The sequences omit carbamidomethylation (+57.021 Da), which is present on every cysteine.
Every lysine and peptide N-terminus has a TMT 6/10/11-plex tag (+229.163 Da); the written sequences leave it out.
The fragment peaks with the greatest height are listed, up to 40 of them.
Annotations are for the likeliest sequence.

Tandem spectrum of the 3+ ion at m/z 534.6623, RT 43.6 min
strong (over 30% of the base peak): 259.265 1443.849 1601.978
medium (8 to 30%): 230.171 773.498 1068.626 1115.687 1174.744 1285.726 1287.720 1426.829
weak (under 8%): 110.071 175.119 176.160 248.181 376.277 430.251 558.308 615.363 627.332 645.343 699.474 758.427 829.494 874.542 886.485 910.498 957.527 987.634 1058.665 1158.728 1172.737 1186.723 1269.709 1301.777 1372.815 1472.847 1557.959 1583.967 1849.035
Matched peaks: y1 +R 175.119 | y6 615.363 | y8 +TL 829.494 | b3 +KAD 773.498 | b4 +T 874.542 | b5 +L 987.634 | b6 +A 1058.665 | b7 +G 1115.687 | b8 +A 1186.723 | a8 1158.728 | precursor 1601.978 | tag ion 230.171
Possible identities: {"KADTLAGALQR": 0.90}
Precursor mass error: -1.0 ppm
Explained intensity: 39%
Bond coverage: 7 of 10
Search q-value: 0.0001
Species: Bacillus subtilis
Neutral mass: 1600.965 Da
Residues the ladder does not order: K1-D3, L9-Q10

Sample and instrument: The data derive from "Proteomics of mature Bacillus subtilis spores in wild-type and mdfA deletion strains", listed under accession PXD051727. The origin of the sample is Bacillus subtilis PY79. Recorded for this sample: strain: PY79; material: mature spores; extract: high pH reversed-phase peptide fraction; fraction: 6. The protease here was trypsin. Instrument of acquisition: Orbitrap Fusion.